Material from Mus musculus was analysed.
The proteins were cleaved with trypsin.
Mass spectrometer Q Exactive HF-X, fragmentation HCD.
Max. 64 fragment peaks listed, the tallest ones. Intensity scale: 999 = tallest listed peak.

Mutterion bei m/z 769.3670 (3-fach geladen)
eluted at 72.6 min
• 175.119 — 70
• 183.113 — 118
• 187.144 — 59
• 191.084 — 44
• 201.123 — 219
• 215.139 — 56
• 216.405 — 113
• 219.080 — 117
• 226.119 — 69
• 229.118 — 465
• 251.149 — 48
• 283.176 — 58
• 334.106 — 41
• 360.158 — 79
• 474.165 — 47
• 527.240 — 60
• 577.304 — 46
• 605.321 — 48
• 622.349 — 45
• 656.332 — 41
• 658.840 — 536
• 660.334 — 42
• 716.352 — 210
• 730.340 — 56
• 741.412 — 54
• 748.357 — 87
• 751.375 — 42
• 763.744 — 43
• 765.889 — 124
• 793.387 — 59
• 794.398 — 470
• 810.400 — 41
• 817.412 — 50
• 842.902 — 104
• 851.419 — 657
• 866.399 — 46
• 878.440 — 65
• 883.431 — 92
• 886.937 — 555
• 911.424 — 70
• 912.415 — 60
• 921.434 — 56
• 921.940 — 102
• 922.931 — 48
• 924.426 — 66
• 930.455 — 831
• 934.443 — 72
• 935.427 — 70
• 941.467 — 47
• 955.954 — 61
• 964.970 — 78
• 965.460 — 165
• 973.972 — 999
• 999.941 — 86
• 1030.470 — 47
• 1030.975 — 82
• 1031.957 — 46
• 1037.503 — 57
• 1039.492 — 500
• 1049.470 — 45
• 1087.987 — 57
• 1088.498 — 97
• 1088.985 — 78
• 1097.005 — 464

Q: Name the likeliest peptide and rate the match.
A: IDMSSANGVDYVIMGMPHRGR (very high, 99%)

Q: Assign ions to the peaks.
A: y18(2+) at 973.972; y17(2+) at 930.455; y15(2+) at 851.419; y16(2+) at 886.937; y11(2+) at 658.840; y19(2+) at 1039.492; y14(2+) at 794.398; b2 at 229.118; y20(2+) at 1097.005; a2 at 201.123; y12(2+) at 716.352; y18-17(2+) at 965.460; y13(2+) at 765.889; internal MS at 219.080; y15-17(2+) at 842.902; y17-17(2+) at 921.940; y20-17(2+) at 1088.498; y19-17(2+) at 1030.975; b3 at 360.158; y18-18(2+) at 964.970; y1 at 175.119; y8-17 at 924.426; y7-17 at 793.387; y5-17 at 605.321; y10(2+) at 577.304; y5 at 622.349; internal MS-28 at 191.084; internal DMS at 334.106

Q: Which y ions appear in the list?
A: y1, y5, y10, y11, y12, y13, y14, y15, y16, y17, y18, y19 and y20.

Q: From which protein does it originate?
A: 2-oxoglutarate dehydrogenase complex component E1 (Ogdh, Q60597), residues 294 to 314.

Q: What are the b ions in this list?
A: b2 and b3.

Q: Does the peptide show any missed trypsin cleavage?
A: 1 found, after R19.